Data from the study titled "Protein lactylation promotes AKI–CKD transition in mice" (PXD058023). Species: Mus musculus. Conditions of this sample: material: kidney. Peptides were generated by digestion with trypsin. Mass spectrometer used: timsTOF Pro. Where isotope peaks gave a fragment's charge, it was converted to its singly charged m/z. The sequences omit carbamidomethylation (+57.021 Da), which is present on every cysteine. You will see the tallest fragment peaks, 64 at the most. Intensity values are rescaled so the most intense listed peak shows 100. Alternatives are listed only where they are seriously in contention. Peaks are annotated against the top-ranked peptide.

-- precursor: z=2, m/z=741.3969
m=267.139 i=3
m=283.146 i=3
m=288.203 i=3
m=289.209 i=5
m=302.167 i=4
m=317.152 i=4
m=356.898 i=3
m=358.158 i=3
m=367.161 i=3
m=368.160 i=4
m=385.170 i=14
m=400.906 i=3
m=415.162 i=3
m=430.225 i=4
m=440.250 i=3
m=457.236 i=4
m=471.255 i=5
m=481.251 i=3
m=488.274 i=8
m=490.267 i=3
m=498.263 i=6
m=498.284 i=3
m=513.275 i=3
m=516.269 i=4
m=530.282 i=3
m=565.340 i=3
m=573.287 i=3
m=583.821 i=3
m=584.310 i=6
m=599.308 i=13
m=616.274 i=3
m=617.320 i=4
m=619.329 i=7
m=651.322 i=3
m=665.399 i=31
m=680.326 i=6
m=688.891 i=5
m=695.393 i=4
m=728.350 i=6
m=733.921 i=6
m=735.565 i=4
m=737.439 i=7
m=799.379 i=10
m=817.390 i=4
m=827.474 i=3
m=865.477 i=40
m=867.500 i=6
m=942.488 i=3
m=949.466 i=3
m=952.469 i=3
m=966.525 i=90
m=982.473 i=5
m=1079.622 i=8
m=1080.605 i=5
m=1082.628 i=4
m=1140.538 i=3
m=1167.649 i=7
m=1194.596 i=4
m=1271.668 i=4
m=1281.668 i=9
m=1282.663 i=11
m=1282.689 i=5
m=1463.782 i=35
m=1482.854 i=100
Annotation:
y2 288.203
y4 665.399
y6 865.477
y7 966.525
y8 1079.622
y9 2+ 583.821
y10 1281.668
b5 516.269
b6 617.320
b8 817.390
b10 1194.596
b4-H2O 385.170
b5-H2O 498.263
b6-H2O 599.308
b7-H2O 728.350
b8-H2O 799.379
a5 488.274
y10 isotope 1282.663
Possible identities: {"SLDSLTEAYK(+86.04)LR": "90%"}
PTMs: hydroxyisobutyrylation on K10; Precursor error: +1.3 ppm; Bonds covered: 7 of 11; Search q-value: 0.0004; Specificity: one end was not made by the enzyme